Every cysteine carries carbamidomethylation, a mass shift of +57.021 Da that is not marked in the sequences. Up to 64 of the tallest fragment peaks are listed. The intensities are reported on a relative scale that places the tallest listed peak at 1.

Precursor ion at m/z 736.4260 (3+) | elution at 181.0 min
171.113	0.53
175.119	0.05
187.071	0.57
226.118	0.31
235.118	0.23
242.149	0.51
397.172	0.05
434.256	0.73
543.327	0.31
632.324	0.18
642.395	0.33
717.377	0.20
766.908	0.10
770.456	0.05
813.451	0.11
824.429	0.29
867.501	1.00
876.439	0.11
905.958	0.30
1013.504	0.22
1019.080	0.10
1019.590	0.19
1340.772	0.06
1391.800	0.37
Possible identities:
#1 GLALNIPHPLAGSVPQVASPIR (0.90)
Mods: none
Formula: C100H167N29O27
Bond coverage: 9 of 21
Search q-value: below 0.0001
Protein: CoA-transferase family III (PP_0159, Q88RH1)
Position in protein: 342-363
Species: Pseudomonas putida
Residues whose order the peaks leave open: G1-L2, L4-I6, P7-H8, P9-V14, A18-I21
Fragment matches: 171.11 b2 | 175.12 y1 | 226.12 internal PQ | 235.12 internal PH | 242.15 b3 | 434.26 y8^2 | 543.33 y5 | 642.40 y6 | 770.46 y7 | 813.45 y16^2 | 867.50 y8 | 1019.08 y20^2 | 1019.59 y20^2 isotope | 1340.77 b14 | 1391.80 y14

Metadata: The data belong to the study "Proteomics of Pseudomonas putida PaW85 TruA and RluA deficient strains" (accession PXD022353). The sample is from Pseudomonas putida KT2440. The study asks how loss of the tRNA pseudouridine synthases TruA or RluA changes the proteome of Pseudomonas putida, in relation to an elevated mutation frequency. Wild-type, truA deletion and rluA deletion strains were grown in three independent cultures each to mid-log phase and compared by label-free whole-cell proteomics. Recorded for this sample: strain: PaW85 (KT2440 isogenic); material: whole cells; genotype: truA deletion; medium: M9 glucose + casamino acids; time: mid-log phase. The protein sample was treated with trypsin for digestion. Spectra from LTQ Orbitrap XL.